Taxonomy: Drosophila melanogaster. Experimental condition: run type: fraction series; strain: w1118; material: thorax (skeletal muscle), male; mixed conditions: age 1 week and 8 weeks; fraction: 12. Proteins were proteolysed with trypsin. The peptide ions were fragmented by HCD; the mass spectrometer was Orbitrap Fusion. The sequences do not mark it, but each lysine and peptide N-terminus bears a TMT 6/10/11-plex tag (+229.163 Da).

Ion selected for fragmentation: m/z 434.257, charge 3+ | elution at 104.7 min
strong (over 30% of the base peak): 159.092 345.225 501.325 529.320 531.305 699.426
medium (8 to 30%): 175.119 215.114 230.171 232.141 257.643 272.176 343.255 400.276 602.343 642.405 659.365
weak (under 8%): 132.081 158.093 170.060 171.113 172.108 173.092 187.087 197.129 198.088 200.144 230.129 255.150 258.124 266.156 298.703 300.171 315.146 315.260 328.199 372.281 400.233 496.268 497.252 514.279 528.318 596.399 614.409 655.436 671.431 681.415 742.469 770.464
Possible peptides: {"LGEIGAWLGR": "confident, 99%"}
Theoretical neutral mass: 1299.7502 Da
Explained intensity: 92%
Bond coverage: 9 of 9
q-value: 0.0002
Observed mass: 1299.749 Da
Peak labels: y1-NH3+ at 158.09, imm(W) at 159.09, internal IG at 171.11, y1+ at 175.12, y2-NH3+ at 215.11, internal AW-CO at 230.13, tag ion at 230.17, y2+ at 232.14, y4-NH3++ at 257.64, internal AW at 258.12, y4++ at 266.16, internal WL-CO at 272.18, internal WL at 300.17, internal GAW at 315.15, a1+ at 315.26, y3-NH3+ at 328.20, b1+ at 343.26, y3+ at 345.23, a2+ at 372.28, b2+ at 400.28, a3+ at 501.33, y4-NH3+ at 514.28, b3+ at 529.32, y4+ at 531.31, y5+ at 602.34, a4+ at 614.41, b4+ at 642.41, y6+ at 659.37, a5+ at 671.43, b5-H2O+ at 681.42, b5+ at 699.43, a6+ at 742.47, b6+ at 770.46